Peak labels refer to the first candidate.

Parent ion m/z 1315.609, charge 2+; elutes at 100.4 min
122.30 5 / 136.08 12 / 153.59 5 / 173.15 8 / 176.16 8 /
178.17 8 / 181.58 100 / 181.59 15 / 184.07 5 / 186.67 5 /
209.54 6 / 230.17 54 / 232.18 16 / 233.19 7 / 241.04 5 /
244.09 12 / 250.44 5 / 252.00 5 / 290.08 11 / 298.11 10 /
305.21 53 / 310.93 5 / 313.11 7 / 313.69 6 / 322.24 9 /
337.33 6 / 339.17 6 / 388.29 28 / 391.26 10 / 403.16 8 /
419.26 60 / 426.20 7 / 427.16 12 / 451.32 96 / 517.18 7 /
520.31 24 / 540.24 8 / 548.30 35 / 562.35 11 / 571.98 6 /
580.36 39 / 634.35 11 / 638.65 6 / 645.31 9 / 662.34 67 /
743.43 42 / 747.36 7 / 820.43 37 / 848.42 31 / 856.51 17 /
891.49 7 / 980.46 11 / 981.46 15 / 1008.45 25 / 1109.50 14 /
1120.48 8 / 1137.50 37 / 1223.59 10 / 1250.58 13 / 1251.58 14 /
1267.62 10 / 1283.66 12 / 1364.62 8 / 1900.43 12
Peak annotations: 451.32 -> y1 +K[TMTpro] | 580.36 -> y2 +E | 743.43 -> y3 +Y | 856.51 -> y4 +L | 747.36 -> y9 2+ | 419.26 -> b1 +[TMTpro]-N | 548.30 -> b2 +E | 662.34 -> b3 +N | 848.42 -> b4 +W | 1008.45 -> b5 +C[Carbamidomethyl] | 1137.50 -> b6 +E | 1250.58 -> b7 +I | 1364.62 -> b8 +N | 562.35 -> y2-H2O | 645.31 -> b3-NH3 | 1120.48 -> b6-NH3 | 391.26 -> a1 | 520.31 -> a2 | 634.35 -> a3 | 820.43 -> a4 | 980.46 -> a5 | 1109.50 -> a6 | 244.09 -> internal-EN | 290.08 -> internal-C[Carbamidomethyl]E | 403.16 -> internal-C[Carbamidomethyl]EI | 136.08 -> Y immonium | 305.21 -> cleaved tag | 1251.58 -> b7 13C
Likeliest peptide: [TMTpro]-NENWC[Carbamidomethyl]EINS[Phospho]NELYEK[TMTpro], probability 0.99
Modifications: a TMTpro tag on the N-terminus, carbamidomethylation on C5, phosphorylation on S9 and a TMTpro tag on K15
Chemical formula: C98[13C]14H171N24[15N]4O40PS
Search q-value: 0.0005
From protein: ATP-dependent RNA helicase DHX57, putative (PF3D7_0310500, O77360)
Residues: 433-447
Precursor neutral mass: 2629.203 Da
Stretches of unproven order: S9-E11

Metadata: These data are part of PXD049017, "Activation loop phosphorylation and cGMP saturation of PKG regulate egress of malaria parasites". The sample analysed here came from Plasmodium falciparum 3D7. The sample: strain: 3D7; material: schizonts; treatment: compound 2 for 2 h then washout for 15 min; extract: phosphopeptides (SMOAC TiO2 and Fe-NTA), high pH reversed-phase fraction; tmt mix: PKG-GFP control, pkg T695A and pkg T695E lines (rapamycin treated), 3 biological x 2 technical replicates; fraction: 4. Digest: trypsin. Instrument: Orbitrap Eclipse (fragmentation by HCD).